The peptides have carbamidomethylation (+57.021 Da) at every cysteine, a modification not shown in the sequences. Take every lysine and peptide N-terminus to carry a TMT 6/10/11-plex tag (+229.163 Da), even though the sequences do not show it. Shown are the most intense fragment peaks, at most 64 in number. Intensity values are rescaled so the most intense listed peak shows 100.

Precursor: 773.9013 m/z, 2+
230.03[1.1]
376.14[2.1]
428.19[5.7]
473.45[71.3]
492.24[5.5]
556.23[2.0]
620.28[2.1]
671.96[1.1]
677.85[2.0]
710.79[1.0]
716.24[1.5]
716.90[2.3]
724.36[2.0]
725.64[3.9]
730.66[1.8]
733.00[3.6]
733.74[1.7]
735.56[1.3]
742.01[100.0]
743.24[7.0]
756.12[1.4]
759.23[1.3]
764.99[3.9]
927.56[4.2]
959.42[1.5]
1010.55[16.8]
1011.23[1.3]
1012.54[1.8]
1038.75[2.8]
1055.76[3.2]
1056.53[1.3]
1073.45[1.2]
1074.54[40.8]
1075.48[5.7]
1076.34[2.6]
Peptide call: M[+15.9949]DQPNQDPK
P(correct): 99%
Bonds covered: 4 of 8; Neutral mass: 1545.788 Da; Residues the ladder does not order: M1-D2, P4-D7
Ions assigned: 473.45 y2; 1074.54 b7; 1075.48 b7+i; 492.24 b2; 927.56 y6; 764.99 precursor-H2O²⁺; 1055.76 y7; 1038.75 y7-NH3; 376.14 y1; 620.28 b3

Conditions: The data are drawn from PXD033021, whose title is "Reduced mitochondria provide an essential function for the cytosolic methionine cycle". organism=Paratrimastix pyriformis. Sample conditions: material: cells; tmt channels: differential centrifugation subcellular fractions (LOPIT). Enzymatic digestion was performed using trypsin. Fragment spectra were generated by CID and measured on Orbitrap Fusion. Fragment m/z values are accurate only to about 0.5.